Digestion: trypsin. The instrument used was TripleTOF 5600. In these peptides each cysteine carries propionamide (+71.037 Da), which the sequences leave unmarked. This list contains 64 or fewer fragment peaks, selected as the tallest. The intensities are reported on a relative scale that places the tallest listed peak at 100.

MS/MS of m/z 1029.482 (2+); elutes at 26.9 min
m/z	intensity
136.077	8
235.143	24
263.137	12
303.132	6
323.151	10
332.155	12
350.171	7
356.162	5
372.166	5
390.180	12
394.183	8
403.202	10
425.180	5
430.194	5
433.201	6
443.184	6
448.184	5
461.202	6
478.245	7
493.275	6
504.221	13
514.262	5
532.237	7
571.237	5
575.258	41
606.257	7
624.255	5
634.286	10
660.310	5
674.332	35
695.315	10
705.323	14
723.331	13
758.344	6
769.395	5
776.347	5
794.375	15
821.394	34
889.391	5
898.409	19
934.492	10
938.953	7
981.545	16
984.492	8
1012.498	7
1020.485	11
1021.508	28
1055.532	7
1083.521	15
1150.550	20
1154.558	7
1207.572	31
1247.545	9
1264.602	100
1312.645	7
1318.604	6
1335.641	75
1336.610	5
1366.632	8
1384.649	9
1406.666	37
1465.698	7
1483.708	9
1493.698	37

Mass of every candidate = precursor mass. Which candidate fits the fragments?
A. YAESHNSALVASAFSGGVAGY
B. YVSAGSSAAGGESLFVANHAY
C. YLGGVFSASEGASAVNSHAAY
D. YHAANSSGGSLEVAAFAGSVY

Answer: B
The counts of b and y ions that match are 1 for A, 21 for B, 1 for C and 2 for D.

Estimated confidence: 99%
Fragment ions: y3 at 390.180 | y4 at 504.221 | y5 at 575.258 | y6 at 674.332 | y7 at 821.394 | y8 at 934.492 | y9 at 1021.508 | y10 at 1150.550 | y11 at 1207.572 | y12 at 1264.602 | y13 at 1335.641 | y14 at 1406.666 | y15 at 1493.698 | y19^2 at 898.409 | b2 at 263.137 | b3 at 350.171 | b8 at 723.331 | b9 at 794.375 | b15 at 1384.649 | b16 at 1483.708 | b20^2 at 938.953 | y3-18 at 372.166 | y12-17 at 1247.545 | y13-17 at 1318.604 | y14-17^2 at 695.315 | b3-18 at 332.155 | b4-18 at 403.202 | b7-18 at 634.286 | b8-18 at 705.323 | b9-18 at 776.347 | b15-18 at 1366.632 | b16-18 at 1465.698 | a2 at 235.143 | precursor-18^2 at 1020.485 | SAGS internal at 303.132 | ANHA internal at 394.183 | Imm-Y at 136.077